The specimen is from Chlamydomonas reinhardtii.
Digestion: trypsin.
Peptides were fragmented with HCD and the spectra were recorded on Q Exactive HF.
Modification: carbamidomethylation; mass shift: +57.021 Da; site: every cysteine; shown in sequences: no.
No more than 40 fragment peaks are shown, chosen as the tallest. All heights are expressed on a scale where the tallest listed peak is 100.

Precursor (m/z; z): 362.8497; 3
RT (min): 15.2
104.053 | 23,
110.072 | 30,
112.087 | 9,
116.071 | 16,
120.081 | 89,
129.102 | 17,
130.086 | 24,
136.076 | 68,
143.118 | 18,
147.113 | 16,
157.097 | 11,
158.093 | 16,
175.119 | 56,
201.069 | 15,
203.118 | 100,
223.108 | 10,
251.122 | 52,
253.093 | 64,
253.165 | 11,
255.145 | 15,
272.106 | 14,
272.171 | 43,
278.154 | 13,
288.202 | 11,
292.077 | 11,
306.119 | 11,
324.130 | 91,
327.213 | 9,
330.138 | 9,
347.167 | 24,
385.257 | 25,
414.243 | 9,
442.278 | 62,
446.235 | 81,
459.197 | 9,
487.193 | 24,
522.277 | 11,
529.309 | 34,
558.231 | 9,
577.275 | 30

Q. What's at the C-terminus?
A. That is proline (P).

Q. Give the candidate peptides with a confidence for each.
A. DHAYASGIRP
Probability: 99%
Could also be: none close

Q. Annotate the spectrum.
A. 324.130 -> b(3) | 136.076 -> immonium Y | 253.093 -> b(2) | 442.278 -> y(4) | 272.171 -> y(2) | 529.309 -> y(5) | 110.072 -> immonium H | 385.257 -> y(3) | 487.193 -> b(4) | 116.071 -> y(1) | 255.145 -> y(2)-NH3 | 306.119 -> b(3)-H2O | 112.087 -> immonium R-NH3 | 459.197 -> a(4) | 327.213 -> internal GIR | 558.231 -> b(5) | 414.243 -> internal SGIR

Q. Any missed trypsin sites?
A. No, none.

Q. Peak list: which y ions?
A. y1, y2, y3, y4 and y5.